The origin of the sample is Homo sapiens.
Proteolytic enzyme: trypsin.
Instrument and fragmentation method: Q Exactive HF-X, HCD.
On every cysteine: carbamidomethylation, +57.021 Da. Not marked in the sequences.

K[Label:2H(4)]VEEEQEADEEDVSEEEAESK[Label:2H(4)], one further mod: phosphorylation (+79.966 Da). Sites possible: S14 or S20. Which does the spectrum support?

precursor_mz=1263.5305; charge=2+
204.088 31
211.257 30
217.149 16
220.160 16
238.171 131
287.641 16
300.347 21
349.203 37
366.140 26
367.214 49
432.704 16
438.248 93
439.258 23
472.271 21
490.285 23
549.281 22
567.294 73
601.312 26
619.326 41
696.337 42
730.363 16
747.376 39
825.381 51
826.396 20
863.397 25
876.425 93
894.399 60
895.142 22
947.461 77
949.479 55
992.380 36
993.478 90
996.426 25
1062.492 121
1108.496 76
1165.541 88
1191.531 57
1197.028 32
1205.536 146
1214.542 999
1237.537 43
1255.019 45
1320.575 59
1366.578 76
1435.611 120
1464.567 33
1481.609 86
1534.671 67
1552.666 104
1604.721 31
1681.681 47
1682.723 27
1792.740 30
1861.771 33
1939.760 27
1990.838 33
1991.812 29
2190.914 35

Modification site S14, peptide K[Label:2H(4)]VEEEQEADEEDVS[Phospho]EEEAESK[Label:2H(4)]. A fit to y2 at 238.171, y4 at 438.248 and y5 at 567.294 is obtained with S14 and not with S20.

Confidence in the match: 99%
Ions assigned:
parent-H3PO4^2 1214.542
y2 238.171
b9 1062.492
b12 1435.611
y14-H3PO4 1552.666
y4 438.248
b7 876.425
y9-H3PO4 993.478
y13-H3PO4 1481.609
b8 947.461
y12-H3PO4 1366.578
y10-H3PO4 1108.496
y5 567.294
b13 1534.671
y8-H3PO4 894.399
b11 1320.575
b10 1191.531
y7 825.381
y3 367.214
y15-H3PO4 1681.681
parent-NH3^2 1255.019
y11-H3PO4 1237.537
y6 696.337
b5 619.326
b6 747.376
y3-H2O 349.203
y8 992.380
b19-H3PO4 2190.914
b16-H3PO4 1861.771
y12 1464.567
b17-H3PO4 1990.838
b5-H2O 601.312
b4 490.285
y5-H2O 549.281
b4-H2O 472.271
b6-NH3 730.363
y2-H2O 220.160